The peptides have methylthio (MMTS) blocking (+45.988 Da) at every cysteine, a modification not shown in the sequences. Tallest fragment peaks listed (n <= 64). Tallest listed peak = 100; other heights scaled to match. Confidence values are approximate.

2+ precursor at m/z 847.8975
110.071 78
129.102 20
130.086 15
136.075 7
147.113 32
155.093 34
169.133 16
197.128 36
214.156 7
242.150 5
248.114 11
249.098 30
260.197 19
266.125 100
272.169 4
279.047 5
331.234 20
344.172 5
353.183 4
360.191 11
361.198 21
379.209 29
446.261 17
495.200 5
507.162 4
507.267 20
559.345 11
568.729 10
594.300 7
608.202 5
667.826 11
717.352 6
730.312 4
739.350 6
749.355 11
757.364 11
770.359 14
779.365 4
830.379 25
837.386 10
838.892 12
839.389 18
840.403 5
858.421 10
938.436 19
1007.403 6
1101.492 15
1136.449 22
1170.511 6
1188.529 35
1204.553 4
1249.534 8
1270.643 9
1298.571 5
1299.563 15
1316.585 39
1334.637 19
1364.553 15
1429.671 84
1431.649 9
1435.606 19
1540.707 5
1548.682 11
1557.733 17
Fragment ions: imm. H (110.071); y1-H2O+ (129.102); y1-NH3+ (130.086); imm. Y (136.075); y1+ (147.113); int QI-CO (214.156); int QI (242.150); b2-H2O+ (248.114); b2-NH3+ (249.098); y2+ (260.197); b2+ (266.125); int CE (279.047); y3+ (331.234); b3-H2O+ (361.198); b3+ (379.209); y4+ (446.261); b8-H2O++ (495.200); b4+ (507.267); y5+ (559.345); b9++ (568.729); b5+ (594.300); b6-H2O+ (739.350); b6+ (757.364); y13-H2O++ (770.359); y13++ (779.365); y7+ (837.386); parent-H2O++ (838.892); parent-NH3++ (839.389); b7-H2O+ (840.403); y8+ (938.436); b8+ (1007.403); y9+ (1101.492); b9+ (1136.449); y10-H2O+ (1170.511); y10+ (1188.529); b10+ (1249.534); y11-H2O+ (1298.571); y11-NH3+ (1299.563); y11+ (1316.585); b11+ (1364.553); y12+ (1429.671); b12+ (1435.606); y13-NH3+ (1540.707); b13+ (1548.682); y13+ (1557.733)
Putative peptide: HQIQSYTCEIDALK
Match probability: 0.99
Runners-up: -
PTMs: only the fixed ones | Chemical formula: C72H115N19O24S2 | Error: +0.0 ppm | Explained intensity: 79% | Backbone bonds with an ion: 13 of 13 | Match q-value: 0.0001 | Source protein: Desmin (Des, P48675) | Order taken from the database: none

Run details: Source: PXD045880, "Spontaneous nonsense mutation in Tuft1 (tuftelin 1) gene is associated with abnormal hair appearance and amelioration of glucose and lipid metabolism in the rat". Derived from Rattus norvegicus. Recorded for this sample: strain: BXH6 recombinant inbred; material: liver; genotype: Tuft1 nonsense mutant. Peptides were generated by digestion with trypsin. Instrument: Orbitrap Exploris 480, HCD.